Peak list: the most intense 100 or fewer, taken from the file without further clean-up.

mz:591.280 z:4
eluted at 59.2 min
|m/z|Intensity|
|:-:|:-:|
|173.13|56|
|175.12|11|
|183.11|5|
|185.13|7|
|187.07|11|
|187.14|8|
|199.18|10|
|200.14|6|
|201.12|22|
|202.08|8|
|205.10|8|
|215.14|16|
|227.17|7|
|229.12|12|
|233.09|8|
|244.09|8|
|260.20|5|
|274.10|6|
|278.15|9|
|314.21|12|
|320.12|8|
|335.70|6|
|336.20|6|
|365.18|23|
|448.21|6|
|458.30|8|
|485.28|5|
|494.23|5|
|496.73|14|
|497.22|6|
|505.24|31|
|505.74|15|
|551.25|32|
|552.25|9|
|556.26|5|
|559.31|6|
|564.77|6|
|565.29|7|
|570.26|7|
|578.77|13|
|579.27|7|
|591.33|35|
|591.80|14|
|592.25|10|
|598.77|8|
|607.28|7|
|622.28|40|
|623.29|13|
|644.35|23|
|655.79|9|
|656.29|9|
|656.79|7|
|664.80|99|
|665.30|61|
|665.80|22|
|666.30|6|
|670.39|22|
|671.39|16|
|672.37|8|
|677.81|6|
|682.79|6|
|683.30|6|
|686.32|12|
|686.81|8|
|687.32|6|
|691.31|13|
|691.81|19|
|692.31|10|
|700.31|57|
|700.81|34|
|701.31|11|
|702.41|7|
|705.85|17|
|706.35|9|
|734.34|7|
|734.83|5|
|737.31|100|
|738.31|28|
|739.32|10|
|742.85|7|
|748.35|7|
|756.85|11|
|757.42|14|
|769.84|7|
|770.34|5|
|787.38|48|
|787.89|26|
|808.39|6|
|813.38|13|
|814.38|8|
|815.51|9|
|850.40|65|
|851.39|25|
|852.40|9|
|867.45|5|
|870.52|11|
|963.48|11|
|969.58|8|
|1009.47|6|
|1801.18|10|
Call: HGKELGGESNFGDALLDAGESMK [firm]
Molecular formula: C99H156N28O37S; Intensity explained: 64%; Bond coverage: 14 of 22; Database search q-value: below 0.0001; From protein: Endophilin-A2 (SH3GL1, Q99961); Residues: 100-122; Taxon: Homo sapiens; Measured neutral mass: 2361.091 Da
Peak identities:
278.15	y2
365.18	y3
494.23	y4
551.25	y5
622.28	y6
737.31	y7
850.40	y8
963.48	y9
734.34	y14 2+
808.39	b8
448.21	b9 2+
1009.47	b10
505.24	b10 2+
578.77	b11 2+
607.28	b12 2+
664.80	b13 2+
700.31	b14 2+
756.85	b15 2+
496.73	b10-NH3 2+
570.26	b11-NH3 2+
598.77	b12-NH3 2+
655.79	b13-H2O 2+
691.31	b14-H2O 2+
691.81	b14-NH3 2+
748.35	b15-NH3 2+
185.13	int(AL)
187.07	int(GE)
199.18	int(LL-CO)
201.12	int(LD-CO)
202.08	int(SN)
205.10	int(FG)
227.17	int(LL)
229.12	int(LD)
244.09	int(GGE)
274.10	int(GES)
320.12	int(FGD)
497.22	b10-NH3 2+ iso1
505.74	b10 2+ iso1
552.25	y5 iso1
579.27	b11 2+ iso1
623.29	y6 iso1
656.29	b13-H2O 2+ iso1
656.79	b13-H2O 2+ iso2
665.30	b13 2+ iso1
665.80	b13 2+ iso2
666.30	b13 2+ iso3
692.31	b14-NH3 2+ iso1
700.81	b14 2+ iso1
701.31	b14 2+ iso2
734.83	y14 2+ iso1
738.31	y7 iso1
739.32	y7 iso2
851.39	y8 iso1
852.40	y8 iso2

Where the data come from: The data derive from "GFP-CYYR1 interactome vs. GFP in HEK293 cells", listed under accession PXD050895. Species sampled: Homo sapiens. Sample conditions: strain: HEK293; material: cell lysate; extract: GFP-Trap affinity pull-down. Enzyme used for proteolysis: trypsin. The measurements used Q Exactive HF-X as the mass spectrometer and HCD for fragmentation.